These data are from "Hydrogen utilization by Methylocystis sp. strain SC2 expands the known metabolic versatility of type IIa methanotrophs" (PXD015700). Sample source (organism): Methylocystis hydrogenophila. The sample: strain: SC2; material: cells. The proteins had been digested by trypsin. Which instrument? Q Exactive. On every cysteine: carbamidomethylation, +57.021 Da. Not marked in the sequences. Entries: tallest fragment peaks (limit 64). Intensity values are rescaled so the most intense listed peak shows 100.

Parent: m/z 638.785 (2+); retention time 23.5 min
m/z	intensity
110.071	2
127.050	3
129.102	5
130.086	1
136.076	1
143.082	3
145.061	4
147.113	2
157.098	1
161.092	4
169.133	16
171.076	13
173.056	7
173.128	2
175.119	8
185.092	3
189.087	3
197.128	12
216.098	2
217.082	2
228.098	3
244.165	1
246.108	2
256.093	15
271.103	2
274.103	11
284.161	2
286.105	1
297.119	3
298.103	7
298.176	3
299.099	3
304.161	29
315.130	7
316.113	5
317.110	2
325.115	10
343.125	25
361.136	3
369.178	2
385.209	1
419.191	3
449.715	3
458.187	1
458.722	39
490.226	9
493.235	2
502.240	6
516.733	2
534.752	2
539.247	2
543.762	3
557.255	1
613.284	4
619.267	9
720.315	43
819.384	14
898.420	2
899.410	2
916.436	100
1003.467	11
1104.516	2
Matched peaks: 175.119 (y(1)), 304.161 (y(2)), 419.191 (y(3)), 490.226 (y(4)), 619.267 (y(5)), 720.315 (y(6)), 819.384 (y(7)), 916.436 (y(8)), 458.722 (y(8)(2+)), 1003.467 (y(9)), 502.240 (y(9)(2+)), 1104.516 (y(10)), 173.056 (b(2)), 274.103 (b(3)), 361.136 (b(4)), 458.187 (b(5)), 557.255 (b(6)), 898.420 (y(8)-H2O), 899.410 (y(8)-NH3), 449.715 (y(8)-H2O(2+)), 493.235 (y(9)-H2O(2+)), 543.762 (y(10)-H2O(2+)), 256.093 (b(3)-H2O), 343.125 (b(4)-H2O), 539.247 (b(6)-H2O), 145.061 (a(2)), 246.108 (a(3)), 157.098 (SP-CO internal), 161.092 (TS-CO internal), 169.133 (PV-CO internal), 171.076 (TS-H2O internal), 185.092 (SP internal), 189.087 (TS internal), 197.128 (PV internal), 217.082 (DT internal), 284.161 (SPV internal), 298.103 (EAD-H2O internal), 298.176 (PVT internal), 316.113 (EAD internal), 385.209 (TSPV internal), 613.284 (PVTEAD internal)
Call: GDTSPVTEADER
Probability: 99%
Mods: none; Formula: C50H81N15O24; Neutral mass: 1275.555 Da